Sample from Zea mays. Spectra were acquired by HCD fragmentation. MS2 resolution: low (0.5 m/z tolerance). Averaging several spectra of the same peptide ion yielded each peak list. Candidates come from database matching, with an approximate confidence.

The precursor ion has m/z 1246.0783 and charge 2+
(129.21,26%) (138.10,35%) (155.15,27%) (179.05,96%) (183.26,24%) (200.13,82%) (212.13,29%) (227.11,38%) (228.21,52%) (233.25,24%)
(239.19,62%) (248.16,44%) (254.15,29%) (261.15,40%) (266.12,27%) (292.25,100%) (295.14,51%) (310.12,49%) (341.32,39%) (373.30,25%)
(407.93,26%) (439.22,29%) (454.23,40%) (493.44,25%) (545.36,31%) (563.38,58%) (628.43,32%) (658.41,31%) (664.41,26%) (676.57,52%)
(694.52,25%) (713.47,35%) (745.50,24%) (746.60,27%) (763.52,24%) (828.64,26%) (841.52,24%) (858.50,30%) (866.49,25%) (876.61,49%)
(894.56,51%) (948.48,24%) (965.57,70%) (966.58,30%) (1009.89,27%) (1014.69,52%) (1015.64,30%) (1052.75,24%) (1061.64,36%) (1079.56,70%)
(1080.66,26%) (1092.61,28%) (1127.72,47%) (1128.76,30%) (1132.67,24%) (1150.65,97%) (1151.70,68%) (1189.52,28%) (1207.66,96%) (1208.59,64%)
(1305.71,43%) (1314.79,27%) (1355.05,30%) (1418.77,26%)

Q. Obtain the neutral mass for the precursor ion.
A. 2490.142 Da, i.e. (m/z − 1.00728) × 2.

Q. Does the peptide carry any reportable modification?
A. Reportable modification: yes; carbamidomethylation on C24.

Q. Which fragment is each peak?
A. 179.05: y1 +C[Carbamidomethyl], 292.25: y2 +I, 439.22: y3 +F, 858.50: y7, 239.19: b2 +HT, 310.12: b3 +A, 563.38: b6 +PGV, 676.57: b7 +L, 763.52: b8 +S, 894.56: b9 +M, 965.57: b10 +A, 1079.56: b11 +N, 1150.65: b12 +A, 1207.66: b13 +G, 1418.77: b15 +PN, 841.52: y7-NH3, 545.36: b6-H2O, 658.41: b7-H2O, 745.50: b8-H2O, 876.61: b9-H2O, 1061.64: b11-H2O, 1132.67: b12-H2O, 866.49: a9, 966.58: b10 iso1, 1080.66: b11 iso1, 1151.70: b12 iso1, 1208.59: b13 iso1

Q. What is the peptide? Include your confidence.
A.
* HTAPGVLSMANAGPNTNGSQFFIC[Carbamidomethyl]: 0.99

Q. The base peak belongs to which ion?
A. The signal at m/z 292.25 corresponds to y2, namely the last 2 residues (IC), charge 1+.

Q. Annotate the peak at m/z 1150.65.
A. m/z 1150.65 is b12: the first 12 residues (HTAPGVLSMANA), charge 1+.

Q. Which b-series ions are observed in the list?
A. b2, b3, b6, b7, b8, b9, b10, b11, b12, b13 and b15.